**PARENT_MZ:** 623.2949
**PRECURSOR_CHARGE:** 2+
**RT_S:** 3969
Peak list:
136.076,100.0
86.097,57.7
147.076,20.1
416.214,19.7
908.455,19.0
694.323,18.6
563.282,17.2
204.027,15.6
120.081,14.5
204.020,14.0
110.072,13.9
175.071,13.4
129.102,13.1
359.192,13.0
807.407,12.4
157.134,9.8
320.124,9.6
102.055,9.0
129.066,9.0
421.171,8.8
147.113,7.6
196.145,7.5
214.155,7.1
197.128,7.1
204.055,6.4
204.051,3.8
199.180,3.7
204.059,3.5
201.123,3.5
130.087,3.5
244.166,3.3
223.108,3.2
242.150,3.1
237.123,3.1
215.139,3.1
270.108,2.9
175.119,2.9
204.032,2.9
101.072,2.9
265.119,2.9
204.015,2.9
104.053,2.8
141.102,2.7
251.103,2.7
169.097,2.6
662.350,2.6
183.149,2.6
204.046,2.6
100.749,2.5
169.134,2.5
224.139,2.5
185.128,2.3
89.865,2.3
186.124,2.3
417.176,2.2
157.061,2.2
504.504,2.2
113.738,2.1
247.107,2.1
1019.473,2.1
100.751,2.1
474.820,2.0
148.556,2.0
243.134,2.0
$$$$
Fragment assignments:
ion	m/z
y(1)	147.113
y(3)	359.192
y(4)	416.214
y(5)	563.282
y(6)	694.323
y(7)	807.407
y(8)	908.455
b(2)	175.071
y(1)-H2O	129.102
y(1)-NH3	130.087
b(2)-H2O	157.061
b(3)-H2O	320.124
b(4)-H2O	421.171
a(2)	147.076
internal-TI-H2O	197.128
internal-TI	215.139
internal-SY-CO	223.108
internal-YT-CO	237.123
internal-YT-H2O	247.107
internal-SY	251.103
internal-YT	265.119
internal-GPD	270.108
internal-FGPD	417.176
L/I immonium	86.097
M immonium	104.053
F immonium	120.081
Y immonium	136.076
Possible identities:
#1 SSYTIMFGPDK, probability 99%
PTMs: none | Calculated mass: 1244.5747 Da | Mass error: +0.4 ppm | Share of listed intensity explained: 70% | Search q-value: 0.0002 | Observed mass: 1244.575 Da

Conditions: Digestion: trypsin. Instrument of acquisition: Q Exactive.